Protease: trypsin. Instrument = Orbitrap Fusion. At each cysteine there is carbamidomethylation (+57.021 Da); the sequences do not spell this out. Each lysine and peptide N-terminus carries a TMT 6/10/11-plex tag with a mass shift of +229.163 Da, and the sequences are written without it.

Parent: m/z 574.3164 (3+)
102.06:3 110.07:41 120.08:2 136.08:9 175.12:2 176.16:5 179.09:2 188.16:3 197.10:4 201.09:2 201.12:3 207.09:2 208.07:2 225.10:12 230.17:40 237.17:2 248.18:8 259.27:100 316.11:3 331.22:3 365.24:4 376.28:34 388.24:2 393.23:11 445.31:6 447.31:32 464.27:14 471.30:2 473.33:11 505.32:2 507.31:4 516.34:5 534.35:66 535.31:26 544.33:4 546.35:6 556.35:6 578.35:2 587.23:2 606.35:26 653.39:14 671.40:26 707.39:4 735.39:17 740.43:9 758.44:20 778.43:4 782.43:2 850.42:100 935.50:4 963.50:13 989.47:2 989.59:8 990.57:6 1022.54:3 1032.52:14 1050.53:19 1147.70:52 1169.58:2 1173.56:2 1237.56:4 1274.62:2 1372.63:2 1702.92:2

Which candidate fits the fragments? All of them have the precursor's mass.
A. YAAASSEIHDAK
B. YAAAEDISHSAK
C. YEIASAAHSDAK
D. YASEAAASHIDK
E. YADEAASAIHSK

YAAAEDISHSAK, listed as B.

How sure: 0.99
Interpreted peaks: 102.06: imm E; 110.07: imm H; 136.08: imm Y; 197.10: internal SH-CO; 201.09: internal AE; 201.12: internal IS; 207.09: internal SH-H2O; 225.10: internal SH; 230.17: cleaved tag; 316.11: internal AED; 365.24: a1; 376.28: y1; 393.23: b1; 447.31: y2; 464.27: b2; 507.31: a3; 516.34: y3-H2O; 534.35: y3; 535.31: b3; 578.35: a4; 606.35: b4; 653.39: y4-H2O; 671.40: y4; 707.39: a5; 735.39: b5; 740.43: y5-H2O; 758.44: y5; 850.42: b6; 935.50: a7; 963.50: b7; 1022.54: a8; 1032.52: b8-H2O; 1050.53: b8; 1169.58: b9-H2O; 1274.62: b10